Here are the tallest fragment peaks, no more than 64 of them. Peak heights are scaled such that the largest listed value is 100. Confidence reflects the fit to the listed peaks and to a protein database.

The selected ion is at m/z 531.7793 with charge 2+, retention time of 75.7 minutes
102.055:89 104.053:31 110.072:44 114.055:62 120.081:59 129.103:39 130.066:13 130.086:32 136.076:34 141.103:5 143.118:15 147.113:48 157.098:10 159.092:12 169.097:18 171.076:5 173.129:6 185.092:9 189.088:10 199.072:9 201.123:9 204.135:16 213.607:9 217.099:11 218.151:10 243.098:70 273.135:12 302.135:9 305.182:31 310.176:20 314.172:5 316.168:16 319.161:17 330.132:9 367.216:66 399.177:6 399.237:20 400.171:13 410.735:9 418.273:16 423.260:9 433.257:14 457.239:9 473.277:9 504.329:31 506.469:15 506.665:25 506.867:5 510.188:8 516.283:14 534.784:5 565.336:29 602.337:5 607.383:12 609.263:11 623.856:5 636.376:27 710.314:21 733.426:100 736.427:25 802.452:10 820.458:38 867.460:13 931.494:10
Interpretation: (ac)-AESPAFLSAK (prob. 99%)
Mods: acetylation on the N-terminus | Molecular formula: C48H75N11O16 | Theoretical neutral mass: 1061.5393 Da | Share of listed intensity explained: 63% | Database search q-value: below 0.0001 | Taxon: Mus musculus | Measured neutral mass: 1061.544 Da | Stretches of unproven order: none
Ions assigned:
102.055 89 imm(E)
104.053 31 unassigned
110.072 44 unassigned
114.055 62 b_1
120.081 59 imm(F)
129.103 39 y_1-H2O
130.066 13 unassigned
130.086 32 y_1-NH3
136.076 34 unassigned
141.103 5 int PA-CO
143.118 15 unassigned
147.113 48 y_1
157.098 10 int SP-CO
159.092 12 unassigned
169.097 18 int PA
171.076 5 unassigned
173.129 6 unassigned
185.092 9 int SP
189.088 10 unassigned
199.072 9 unassigned
201.123 9 y_2-NH3
204.135 16 unassigned
213.607 9 unassigned
217.099 11 unassigned
218.151 10 y_2
243.098 70 b_2
273.135 12 unassigned
302.135 9 a_3
305.182 31 y_3
310.176 20 y_6-NH3(2+)
314.172 5 unassigned
316.168 16 int PAF
319.161 17 unassigned
330.132 9 b_3
367.216 66 y_7(2+)
399.177 6 unassigned
399.237 20 unassigned
400.171 13 unassigned
410.735 9 y_8(2+)
418.273 16 y_4
423.260 9 unassigned
433.257 14 unassigned
457.239 9 unassigned
473.277 9 unassigned
504.329 31 unassigned
506.469 15 unassigned
506.665 25 unassigned
506.867 5 unassigned
510.188 8 unassigned
516.283 14 int PAFLS
534.784 5 unassigned
565.336 29 y_5
602.337 5 unassigned
607.383 12 unassigned
609.263 11 unassigned
623.856 5 unassigned
636.376 27 y_6
710.314 21 unassigned
733.426 100 y_7
736.427 25 unassigned
802.452 10 y_8-H2O
820.458 38 y_8
867.460 13 unassigned
931.494 10 y_9-H2O

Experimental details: Sample species: Mus musculus. The sample: strain: C57BL/10J; extract: SDS lysate, MED FASP LysC and trypsin digest. Proteins were subjected to digestion with trypsin. Tandem mass spectra were obtained on Q Exactive HF by means of HCD fragmentation.